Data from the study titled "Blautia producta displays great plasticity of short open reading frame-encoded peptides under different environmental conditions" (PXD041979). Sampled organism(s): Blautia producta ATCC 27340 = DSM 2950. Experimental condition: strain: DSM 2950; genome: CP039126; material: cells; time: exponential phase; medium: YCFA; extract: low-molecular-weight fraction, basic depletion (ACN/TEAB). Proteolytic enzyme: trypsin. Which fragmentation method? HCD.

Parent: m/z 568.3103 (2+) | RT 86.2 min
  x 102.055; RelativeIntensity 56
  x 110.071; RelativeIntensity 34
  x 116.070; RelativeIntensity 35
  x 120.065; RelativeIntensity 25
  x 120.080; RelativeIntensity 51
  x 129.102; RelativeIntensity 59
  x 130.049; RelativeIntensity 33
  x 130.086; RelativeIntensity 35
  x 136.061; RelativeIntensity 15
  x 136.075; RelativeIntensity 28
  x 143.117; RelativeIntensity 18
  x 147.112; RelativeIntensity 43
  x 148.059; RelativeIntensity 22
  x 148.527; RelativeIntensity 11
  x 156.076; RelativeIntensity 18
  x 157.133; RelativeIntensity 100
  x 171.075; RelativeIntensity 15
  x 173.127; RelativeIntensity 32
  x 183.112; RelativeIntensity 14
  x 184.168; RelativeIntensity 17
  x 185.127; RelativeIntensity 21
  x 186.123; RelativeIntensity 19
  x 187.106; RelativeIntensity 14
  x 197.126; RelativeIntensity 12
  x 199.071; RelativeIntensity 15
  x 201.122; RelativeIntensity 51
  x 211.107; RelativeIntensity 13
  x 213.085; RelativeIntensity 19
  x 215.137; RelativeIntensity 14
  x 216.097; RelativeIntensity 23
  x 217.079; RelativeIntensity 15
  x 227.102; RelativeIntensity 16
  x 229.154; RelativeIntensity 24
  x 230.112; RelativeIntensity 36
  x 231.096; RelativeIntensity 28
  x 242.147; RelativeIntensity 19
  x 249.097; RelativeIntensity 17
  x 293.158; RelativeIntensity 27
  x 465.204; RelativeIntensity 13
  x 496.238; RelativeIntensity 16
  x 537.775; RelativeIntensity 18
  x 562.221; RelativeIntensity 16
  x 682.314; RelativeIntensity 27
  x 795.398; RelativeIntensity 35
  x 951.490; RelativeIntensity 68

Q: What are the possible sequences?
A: AIGVLWDAYK
Assignment confidence: 99%

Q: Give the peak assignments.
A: 147.112 is y1, 496.238 is y4, 682.314 is y5, 795.398 is y6, 951.490 is y8, 185.127 is b2, 242.147 is b3, 129.102 is y1-H2O, 130.086 is y1-NH3, 157.133 is a2, 136.075 is imm. Y

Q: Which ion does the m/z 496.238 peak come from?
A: m/z: 496.238 | Ion: y4 | Description: the last 4 residues (DAYK), charge 1+

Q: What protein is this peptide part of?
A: Phage capsid protein (GXM18_17890, A0ABX6JAP0), residues 13 to 22.

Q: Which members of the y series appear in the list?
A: y1, y4, y5, y6 and y8.

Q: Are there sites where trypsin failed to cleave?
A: Zero missed sites.